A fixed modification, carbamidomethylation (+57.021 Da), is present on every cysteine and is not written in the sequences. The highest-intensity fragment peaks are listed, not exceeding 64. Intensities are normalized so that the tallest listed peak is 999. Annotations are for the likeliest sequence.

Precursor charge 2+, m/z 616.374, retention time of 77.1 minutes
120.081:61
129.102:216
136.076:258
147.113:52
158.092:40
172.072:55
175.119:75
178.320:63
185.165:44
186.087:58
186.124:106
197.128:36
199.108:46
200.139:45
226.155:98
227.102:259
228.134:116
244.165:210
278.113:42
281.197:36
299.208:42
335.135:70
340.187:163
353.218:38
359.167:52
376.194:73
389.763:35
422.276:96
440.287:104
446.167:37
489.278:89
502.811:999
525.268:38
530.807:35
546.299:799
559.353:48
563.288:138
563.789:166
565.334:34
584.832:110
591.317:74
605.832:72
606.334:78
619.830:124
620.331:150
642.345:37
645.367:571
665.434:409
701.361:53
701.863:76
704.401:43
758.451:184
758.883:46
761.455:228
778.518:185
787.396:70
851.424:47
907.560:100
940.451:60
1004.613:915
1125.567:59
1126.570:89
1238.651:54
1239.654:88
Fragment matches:
ion	m/z
y1	147.113
y2	244.165
y4	440.287
y6	665.434
y7	778.518
y7++	389.763
y8	907.560
y9	1004.613
y9++	502.811
y10++	559.353
b2	228.134
y1-H2O	129.102
y2-H2O	226.155
y4-H2O	422.276
a2	200.139
int IPE	340.187
int PELPK	565.334
Peptide call: [Carbamyl]-AIPELPKPVPK
Confidence: 80%
Observed mass: 1230.733 Da

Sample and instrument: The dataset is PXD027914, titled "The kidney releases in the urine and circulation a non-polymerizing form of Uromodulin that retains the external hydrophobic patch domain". Experimental condition: organism: Homo sapiens; method: Orbitrap Fusion Lumos, trypsin digest, EThcD. Protease: trypsin. How were the ions fragmented? By HCD.